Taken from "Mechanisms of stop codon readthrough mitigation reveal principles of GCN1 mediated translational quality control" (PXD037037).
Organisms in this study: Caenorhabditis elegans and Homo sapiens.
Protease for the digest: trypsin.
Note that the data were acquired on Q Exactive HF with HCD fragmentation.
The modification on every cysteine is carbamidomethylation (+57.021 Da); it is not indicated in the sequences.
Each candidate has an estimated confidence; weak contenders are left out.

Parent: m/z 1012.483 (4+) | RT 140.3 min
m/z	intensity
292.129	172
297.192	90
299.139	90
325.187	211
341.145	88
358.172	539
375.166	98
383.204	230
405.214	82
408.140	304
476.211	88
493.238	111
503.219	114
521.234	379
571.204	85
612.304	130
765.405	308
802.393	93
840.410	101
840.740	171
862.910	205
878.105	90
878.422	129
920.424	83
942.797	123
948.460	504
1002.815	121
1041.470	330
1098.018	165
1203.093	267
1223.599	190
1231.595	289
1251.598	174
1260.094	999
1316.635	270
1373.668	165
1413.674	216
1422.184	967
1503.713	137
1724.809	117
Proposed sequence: TQQYIDEYYPNIGGPLLNQDKEEDELTDAESFRR
Estimated confidence: fairly high, 90%
Intensity explained: 94%
From protein: Mitochondrial carrier (mtch-1, H2KYJ5)
Interpreted peaks:
765.405	y6
383.204	y6 2+
1223.599	y10
612.304	y10 2+
1724.809	y14
862.910	y14 2+
920.424	y15 2+
1098.018	y18 2+
1203.093	y20 2+
802.393	y20 3+
1231.595	y21 2+
1260.094	y22 2+
840.410	y22 3+
1316.635	y23 2+
878.105	y23 3+
1373.668	y24 2+
1422.184	y25 2+
948.460	y25 3+
1503.713	y26 2+
1002.815	y26 3+
358.172	b3
521.234	b4
1041.470	b8
1251.598	y22-NH3 2+
1413.674	y25-NH3 2+
341.145	b3-NH3
503.219	b4-H2O
493.238	a4
292.129	int(QY)
325.187	int(PNI)
375.166	int(YPN)
405.214	int(QYI)
408.140	int(DEY)
571.204	int(DEYY)
840.740	y22 3+ 13C